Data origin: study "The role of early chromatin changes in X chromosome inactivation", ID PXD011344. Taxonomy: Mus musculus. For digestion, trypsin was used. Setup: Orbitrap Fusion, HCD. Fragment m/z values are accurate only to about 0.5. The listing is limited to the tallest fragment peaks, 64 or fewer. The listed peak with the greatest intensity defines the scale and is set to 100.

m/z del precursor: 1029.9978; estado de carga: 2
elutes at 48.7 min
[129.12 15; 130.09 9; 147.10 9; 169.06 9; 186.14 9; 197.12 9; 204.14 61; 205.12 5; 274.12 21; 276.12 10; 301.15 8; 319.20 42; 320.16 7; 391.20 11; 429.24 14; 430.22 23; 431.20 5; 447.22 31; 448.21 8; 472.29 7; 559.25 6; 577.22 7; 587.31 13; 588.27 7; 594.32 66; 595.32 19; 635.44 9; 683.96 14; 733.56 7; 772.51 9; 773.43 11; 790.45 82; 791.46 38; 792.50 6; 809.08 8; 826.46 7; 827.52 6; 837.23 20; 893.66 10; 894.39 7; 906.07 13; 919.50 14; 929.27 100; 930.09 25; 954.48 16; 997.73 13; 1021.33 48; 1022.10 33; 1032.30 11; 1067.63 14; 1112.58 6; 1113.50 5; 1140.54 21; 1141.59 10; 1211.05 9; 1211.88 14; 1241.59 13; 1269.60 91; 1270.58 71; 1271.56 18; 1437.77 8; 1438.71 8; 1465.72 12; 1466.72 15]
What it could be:
1. SDAIGPREQWEPVFQDGK (prob. 99%)
Mods: none | Chemical formula: C91H135N25O30 | Calculated monoisotopic mass: 2057.9807 Da | Precursor mass error: +0.2 ppm | Matched intensity: 76% | Cleavages seen: 13 of 17 | Source protein: Protein FRG1 (Frg1, P97376) | Organism: Mus musculus | Measured neutral mass: 2057.981 Da | Order not fixed by the main ion series: S1-D2, G5-E8
Labelled peaks:
129.12	y1-H2O
147.10	y1
186.14	y2-H2O
204.14	y2
274.12	b3
301.15	y3-H2O
319.20	y3
429.24	y4-H2O
430.22	y4-NH3
431.20	y4-NH3 iso1
447.22	y4
448.21	y4 iso1
577.22	y5-NH3
594.32	y5
595.32	y5 iso1
635.44	b11++
683.96	b12++
733.56	b13++
772.51	y7-H2O
773.43	y7-NH3
790.45	y7
791.46	y7 iso1
826.46	b8
837.23	y14++
893.66	y15++
919.50	y8
929.27	y16++
954.48	b9
1021.33	p-H2O++
1112.58	a10
1140.54	b10
1141.59	b10 iso1
1241.59	a11
1269.60	b11
1270.58	b11 iso1
1437.77	a13
1465.72	b13